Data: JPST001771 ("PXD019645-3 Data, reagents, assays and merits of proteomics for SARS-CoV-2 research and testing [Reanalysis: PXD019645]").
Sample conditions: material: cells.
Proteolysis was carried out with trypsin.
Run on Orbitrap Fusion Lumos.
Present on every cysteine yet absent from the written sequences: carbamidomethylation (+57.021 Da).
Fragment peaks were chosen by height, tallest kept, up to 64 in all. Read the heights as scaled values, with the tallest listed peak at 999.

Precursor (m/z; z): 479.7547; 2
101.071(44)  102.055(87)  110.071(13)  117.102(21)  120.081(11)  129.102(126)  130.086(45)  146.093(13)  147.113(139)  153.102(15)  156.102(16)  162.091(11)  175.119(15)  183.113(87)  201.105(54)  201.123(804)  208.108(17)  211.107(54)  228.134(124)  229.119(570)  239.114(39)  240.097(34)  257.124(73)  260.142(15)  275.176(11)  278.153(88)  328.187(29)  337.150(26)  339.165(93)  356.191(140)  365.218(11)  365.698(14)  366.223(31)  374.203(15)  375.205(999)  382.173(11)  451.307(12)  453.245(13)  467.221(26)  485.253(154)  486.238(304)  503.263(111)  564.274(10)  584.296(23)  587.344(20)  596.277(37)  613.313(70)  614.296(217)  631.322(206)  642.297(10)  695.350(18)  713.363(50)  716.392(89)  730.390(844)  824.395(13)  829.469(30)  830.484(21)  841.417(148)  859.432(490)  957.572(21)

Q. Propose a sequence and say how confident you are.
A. VEVQQPMK
Certainty: high

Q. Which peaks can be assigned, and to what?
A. 101.071 -> imm(Q), 102.055 -> imm(E), 129.102 -> y1-H2O+, 130.086 -> y1-NH3+, 147.113 -> y1+, 201.123 -> a2+, 211.107 -> b2-H2O+, 228.134 -> internal VQ, 229.119 -> b2+, 257.124 -> internal QQ, 260.142 -> y2-H2O+, 278.153 -> y2+, 328.187 -> b3+, 356.191 -> internal VQQ, 365.698 -> y6++, 375.205 -> y3+, 453.245 -> internal VQQP, 485.253 -> y4-H2O+, 486.238 -> y4-NH3+, 503.263 -> y4+, 614.296 -> y5-NH3+, 631.322 -> y5+, 713.363 -> y6-NH3+, 730.390 -> y6+, 841.417 -> y7-H2O+, 859.432 -> y7+

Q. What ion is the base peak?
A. The peak at m/z 375.205 is y3+: the last 3 residues (PMK), charge 1+.